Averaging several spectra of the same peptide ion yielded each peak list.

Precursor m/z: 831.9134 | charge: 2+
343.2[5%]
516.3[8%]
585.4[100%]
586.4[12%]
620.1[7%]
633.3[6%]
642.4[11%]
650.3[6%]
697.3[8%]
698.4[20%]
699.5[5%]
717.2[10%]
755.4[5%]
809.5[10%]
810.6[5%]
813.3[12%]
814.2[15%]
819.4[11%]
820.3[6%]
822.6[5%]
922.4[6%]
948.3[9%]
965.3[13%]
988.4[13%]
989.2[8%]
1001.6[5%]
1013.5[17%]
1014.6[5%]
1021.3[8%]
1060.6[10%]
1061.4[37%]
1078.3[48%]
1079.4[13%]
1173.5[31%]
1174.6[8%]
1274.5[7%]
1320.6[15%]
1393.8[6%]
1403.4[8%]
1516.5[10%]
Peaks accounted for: y5 = 585.4, b8 = 1078.3, b8-NH3 = 1061.4, y9 = 1173.5, y6 = 698.4, y8 = 1013.5, y10 = 1320.6, b7 = 965.3, b8 isotope = 1079.4, y5 isotope = 586.4, y11 2+ = 717.2, b12 = 1516.5, y7-H2O = 809.5, b7-NH3 = 948.3, y9 isotope = 1174.6, b10 = 1274.5, b5 = 650.3, b5-NH3 = 633.3, y7-H2O isotope = 810.6, y8 isotope = 1014.6, y6 isotope = 699.5, b3 = 343.2
Best candidate: DNLFC[Carbamidomethyl]WEIPVEIK 99%
Modified residues: carbamidomethylation on C5
Calculated monoisotopic mass: 1661.8123 Da
Intensity explained: 72%
Residues the ladder does not order: D1-N2, W6-E7, P9-V10, E11-I12

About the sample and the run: This sample is of Rattus norvegicus origin. Fragmentation was carried out by CID. Fragment masses are of low resolution, good to about 0.5 m/z.